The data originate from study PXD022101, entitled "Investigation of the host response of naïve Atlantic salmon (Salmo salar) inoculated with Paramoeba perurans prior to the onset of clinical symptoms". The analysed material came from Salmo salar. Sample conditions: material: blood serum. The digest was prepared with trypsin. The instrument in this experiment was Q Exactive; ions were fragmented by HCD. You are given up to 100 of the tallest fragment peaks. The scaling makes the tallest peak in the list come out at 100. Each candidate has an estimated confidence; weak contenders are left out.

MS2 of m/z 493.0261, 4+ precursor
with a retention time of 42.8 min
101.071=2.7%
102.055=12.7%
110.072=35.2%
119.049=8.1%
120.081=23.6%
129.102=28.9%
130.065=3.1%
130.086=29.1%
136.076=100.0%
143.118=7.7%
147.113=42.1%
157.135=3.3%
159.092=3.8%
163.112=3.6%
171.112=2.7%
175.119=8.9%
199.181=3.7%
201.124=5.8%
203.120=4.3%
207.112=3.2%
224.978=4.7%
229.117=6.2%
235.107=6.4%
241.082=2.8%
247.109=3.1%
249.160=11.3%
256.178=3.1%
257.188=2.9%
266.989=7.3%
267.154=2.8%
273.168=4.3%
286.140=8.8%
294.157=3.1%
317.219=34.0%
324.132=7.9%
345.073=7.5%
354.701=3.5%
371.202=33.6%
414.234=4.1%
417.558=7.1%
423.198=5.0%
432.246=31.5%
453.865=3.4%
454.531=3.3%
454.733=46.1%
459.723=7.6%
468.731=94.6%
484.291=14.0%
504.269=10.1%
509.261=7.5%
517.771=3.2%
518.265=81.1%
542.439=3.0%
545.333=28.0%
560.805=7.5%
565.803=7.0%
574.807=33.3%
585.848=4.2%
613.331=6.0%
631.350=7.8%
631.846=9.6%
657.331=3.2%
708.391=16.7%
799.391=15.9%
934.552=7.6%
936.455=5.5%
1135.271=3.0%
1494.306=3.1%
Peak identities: {"102.055": "Imm-E", "110.072": "Imm-H", "120.081": "b2-NH3²⁺", "129.102": "y1-H2O", "130.086": "y1-NH3", "136.076": "Imm-Y", "143.118": "internal-GL-CO", "147.113": "y1", "171.112": "internal-GL", "201.124": "internal-DL-CO", "229.117": "internal-DL", "256.178": "b2", "273.168": "y5²⁺", "286.140": "internal-IDG", "294.157": "internal-GHV", "317.219": "y3", "324.132": "internal-EGH", "354.701": "y6²⁺", "371.202": "b3", "414.234": "y4-H2O", "423.198": "internal-EGHV", "432.246": "y4", "459.723": "b8-H2O²⁺", "468.731": "b8²⁺", "484.291": "b4", "509.261": "b9-H2O²⁺", "518.265": "b9²⁺", "545.333": "y5", "565.803": "b10-H2O²⁺", "574.807": "b10²⁺", "585.848": "y10²⁺", "613.331": "b5", "631.350": "b11²⁺", "631.846": "b11²⁺ iso1", "708.391": "y6", "799.391": "b7", "936.455": "b8"}
Candidates, best first:
1) RVDLEEGHVIIYIDGLK (50%)
2) RVDLEEGHVIIYLDGLK (50%)